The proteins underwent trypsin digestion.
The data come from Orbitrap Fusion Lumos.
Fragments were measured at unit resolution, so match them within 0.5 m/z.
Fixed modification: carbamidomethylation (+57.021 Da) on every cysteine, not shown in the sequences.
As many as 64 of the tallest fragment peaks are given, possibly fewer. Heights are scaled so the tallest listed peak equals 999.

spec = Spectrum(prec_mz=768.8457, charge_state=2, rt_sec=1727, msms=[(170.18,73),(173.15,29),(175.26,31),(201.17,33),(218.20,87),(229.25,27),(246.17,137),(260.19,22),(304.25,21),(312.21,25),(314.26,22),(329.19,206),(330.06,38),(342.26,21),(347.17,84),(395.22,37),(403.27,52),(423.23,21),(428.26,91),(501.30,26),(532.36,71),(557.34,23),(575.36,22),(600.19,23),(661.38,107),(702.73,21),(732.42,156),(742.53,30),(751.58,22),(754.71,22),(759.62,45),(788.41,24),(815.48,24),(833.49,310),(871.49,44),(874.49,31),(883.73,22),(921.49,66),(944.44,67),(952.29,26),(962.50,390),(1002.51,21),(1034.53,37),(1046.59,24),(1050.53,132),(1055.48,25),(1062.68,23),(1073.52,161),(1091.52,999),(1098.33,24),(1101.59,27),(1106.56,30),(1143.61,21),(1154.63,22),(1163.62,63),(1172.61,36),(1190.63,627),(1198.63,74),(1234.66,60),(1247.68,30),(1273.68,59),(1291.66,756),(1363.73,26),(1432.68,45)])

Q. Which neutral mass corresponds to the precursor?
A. With 1.00728 as the proton mass, (m/z − 1.00728) × 2 = 1535.677 Da.

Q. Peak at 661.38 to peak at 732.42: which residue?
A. A residue mass of 71.04, that of alanine (A), matches the observed gap of 71.04.

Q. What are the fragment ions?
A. 175.26 = y(1) +R | 304.25 = y(2) +E | 403.27 = y(3) +V | 532.36 = y(4) +E | 661.38 = y(5) +E | 732.42 = y(6) +A | 833.49 = y(7) +T | 962.50 = y(8) +E | 1091.52 = y(9) +E | 1190.63 = y(10) +V | 1291.66 = y(11) +T | 246.17 = b(2) +NM | 347.17 = b(3) +T | 575.36 = b(5) +VE | 815.48 = y(7)-H2O | 944.44 = y(8)-H2O | 1073.52 = y(9)-H2O | 1172.61 = y(10)-H2O | 1273.68 = y(11)-H2O | 229.25 = b(2)-NH3 | 329.19 = b(3)-H2O | 428.26 = b(4)-H2O | 557.34 = b(5)-H2O | 788.41 = b(7)-NH3 | 218.20 = a(2) | 1106.56 = a(10)

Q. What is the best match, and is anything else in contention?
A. NMTVEETAEEVER [confident]

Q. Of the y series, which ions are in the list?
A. y1, y2, y3, y4, y5, y6, y7, y8, y9, y10 and y11.

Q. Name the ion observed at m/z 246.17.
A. m/z 246.17 is assigned as b(2), that is, the first 2 residues (NM), charge 1+.

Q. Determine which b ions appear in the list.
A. b2, b3 and b5.

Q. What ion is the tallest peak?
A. At m/z 1091.52 the ion is y(9), which denotes the last 9 residues (EETAEEVER), charge 1+.